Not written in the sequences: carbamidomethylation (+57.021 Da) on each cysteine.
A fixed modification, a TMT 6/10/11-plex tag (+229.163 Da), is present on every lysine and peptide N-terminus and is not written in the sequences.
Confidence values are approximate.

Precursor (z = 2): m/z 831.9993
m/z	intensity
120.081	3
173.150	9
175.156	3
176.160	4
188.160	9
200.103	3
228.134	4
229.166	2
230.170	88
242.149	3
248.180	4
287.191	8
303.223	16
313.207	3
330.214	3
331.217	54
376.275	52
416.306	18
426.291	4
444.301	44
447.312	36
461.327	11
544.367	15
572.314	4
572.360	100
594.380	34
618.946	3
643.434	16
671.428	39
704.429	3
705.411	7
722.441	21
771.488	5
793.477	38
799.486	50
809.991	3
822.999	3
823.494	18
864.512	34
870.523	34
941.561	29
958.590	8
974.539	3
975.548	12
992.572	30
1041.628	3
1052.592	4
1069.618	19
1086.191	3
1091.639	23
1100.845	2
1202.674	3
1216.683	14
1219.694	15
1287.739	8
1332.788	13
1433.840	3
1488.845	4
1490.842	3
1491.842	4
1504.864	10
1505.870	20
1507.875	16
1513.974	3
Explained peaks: 376.275 y1, 447.312 y2, 594.380 y3, 722.441 y4, 793.477 y5, 864.512 y6, 992.572 y7, 1091.639 y8, 1219.694 y9, 1332.788 y10, 331.217 b1, 444.301 b2, 572.360 b3, 671.428 b4, 799.486 b5, 870.523 b6, 941.561 b7, 1069.618 b8, 1216.683 b9, 704.429 y4-H2O, 705.411 y4-NH3, 975.548 y7-NH3, 1202.674 y9-NH3, 426.291 b2-H2O, 1052.592 b8-NH3, 303.223 a1, 416.306 a2, 544.367 a3, 643.434 a4, 771.488 a5, 1041.628 a8, 822.999 precursor-H2O^2, 823.494 precursor-NH3^2, 200.103 int(QA), 228.134 int(QV), 242.149 int(LQ), 120.081 F immonium, 230.170 cleaved tag
Candidate: TLQVQAAQFAK
Chance of being right: 99%
Modifications: only the fixed ones; Chemical formula: C70[13C]8H129N17[15N]2O20; Calculated monoisotopic mass: 1661.9870 Da; Share of listed intensity explained: 86%; Taxon: Homo sapiens; Neutral mass: 1661.984 Da; Order taken from the database: none

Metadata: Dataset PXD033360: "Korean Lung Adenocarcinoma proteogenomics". The sample analysed here came from Homo sapiens. Sample details: material: lung tissue; clinical group: never-smoker lung adenocarcinoma without EGFR or ALK alteration; extract: tryptic peptides, high-pH reversed-phase fraction, global proteome; fraction: 16. Protease: trypsin. Spectra were recorded on Q Exactive using HCD fragmentation.